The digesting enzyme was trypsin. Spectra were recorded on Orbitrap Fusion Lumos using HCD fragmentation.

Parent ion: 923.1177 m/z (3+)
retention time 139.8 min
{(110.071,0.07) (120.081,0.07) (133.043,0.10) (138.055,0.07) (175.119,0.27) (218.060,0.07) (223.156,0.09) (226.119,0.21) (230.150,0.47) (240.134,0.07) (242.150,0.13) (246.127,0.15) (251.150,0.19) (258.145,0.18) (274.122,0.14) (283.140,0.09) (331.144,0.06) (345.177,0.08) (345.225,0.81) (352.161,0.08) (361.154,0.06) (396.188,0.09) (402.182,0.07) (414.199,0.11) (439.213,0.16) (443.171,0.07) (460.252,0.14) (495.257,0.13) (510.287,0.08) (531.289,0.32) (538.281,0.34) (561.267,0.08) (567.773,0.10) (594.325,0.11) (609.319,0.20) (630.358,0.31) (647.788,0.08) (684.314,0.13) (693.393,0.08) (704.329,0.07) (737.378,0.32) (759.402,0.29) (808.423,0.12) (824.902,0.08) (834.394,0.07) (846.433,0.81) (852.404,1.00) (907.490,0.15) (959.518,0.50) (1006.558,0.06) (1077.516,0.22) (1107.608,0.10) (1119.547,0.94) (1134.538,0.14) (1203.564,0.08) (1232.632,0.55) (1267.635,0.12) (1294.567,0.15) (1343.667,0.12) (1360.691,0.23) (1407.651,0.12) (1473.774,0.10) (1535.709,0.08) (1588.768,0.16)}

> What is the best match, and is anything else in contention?
#1 HLGMVAQDPQGC[+57.0215]LQLC[+57.0215]LSEVAN[+0.9840]GLR, probability 0.99

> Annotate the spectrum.
m/z 175.12: y1
m/z 345.23: y3
m/z 460.25: y4
m/z 531.29: y5
m/z 630.36: y6
m/z 759.40: y7
m/z 846.43: y8
m/z 959.52: y9
m/z 1119.55: y10
m/z 1232.63: y11
m/z 1360.69: y12
m/z 1473.77: y13
m/z 251.15: b2
m/z 439.21: b4
m/z 538.28: b5
m/z 609.32: b6
m/z 737.38: b7
m/z 852.40: b8
m/z 1077.52: b10
m/z 1134.54: b11
m/z 567.77: b11^2
m/z 1294.57: b12
m/z 647.79: b12^2
m/z 1407.65: b13
m/z 704.33: b13^2
m/z 1535.71: b14
m/z 824.90: b15^2
m/z 1343.67: y12-NH3
m/z 834.39: b8-H2O
m/z 223.16: a2
m/z 510.29: a5
m/z 218.06: int. GC[+57.0215]
m/z 226.12: int. PQ
m/z 242.15: int. LQ
m/z 246.13: int. C[+57.0215]L-CO
m/z 274.12: int. C[+57.0215]L
m/z 283.14: int. PQG
m/z 331.14: int. GC[+57.0215]L
m/z 361.15: int. C[+57.0215]LS
m/z 402.18: int. C[+57.0215]LQ
m/z 414.20: int. VAQD
m/z 443.17: int. PQGC[+57.0215]
m/z 684.31: int. PQGC[+57.0215]LQ
m/z 110.07: Imm-H
m/z 133.04: Imm-C(cam)

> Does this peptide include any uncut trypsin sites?
Missed cleavages: none.